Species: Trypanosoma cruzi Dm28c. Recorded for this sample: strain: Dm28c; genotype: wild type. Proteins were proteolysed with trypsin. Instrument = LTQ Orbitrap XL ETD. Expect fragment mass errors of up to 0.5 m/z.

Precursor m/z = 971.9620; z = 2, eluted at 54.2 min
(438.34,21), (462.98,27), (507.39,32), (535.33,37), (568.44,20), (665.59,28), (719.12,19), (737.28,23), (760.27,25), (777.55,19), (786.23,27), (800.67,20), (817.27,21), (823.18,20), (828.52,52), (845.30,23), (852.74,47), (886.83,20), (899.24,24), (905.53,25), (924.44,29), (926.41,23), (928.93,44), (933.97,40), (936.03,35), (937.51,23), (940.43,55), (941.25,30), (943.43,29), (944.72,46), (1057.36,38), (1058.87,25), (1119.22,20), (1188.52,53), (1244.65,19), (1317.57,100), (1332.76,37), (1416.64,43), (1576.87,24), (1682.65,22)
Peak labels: 507.39 is y5, 665.59 is y7, 828.52 is y8, 943.43 is y9, 1057.36 is y10, 1188.52 is y11, 1317.57 is y12, 1416.64 is y13, 926.41 is y9-NH3, 737.28 is b8-H2O, 1576.87 is b16-H2O, 886.83 is y17^2 or b9
Possible peptides:
* GLSVGLVEMNDYASGTSSR | high, 90%
Calculated monoisotopic mass: 1941.9102 Da | Precursor error: -0.4 ppm | Bonds covered: 8 of 18 | From protein: Glycerol-3-phosphate dehydrogenase (TCDM_07435, V5AUH1) | Observed mass: 1941.909 Da | Stretches of unproven order: G1-L6, A13-S14, G15-R19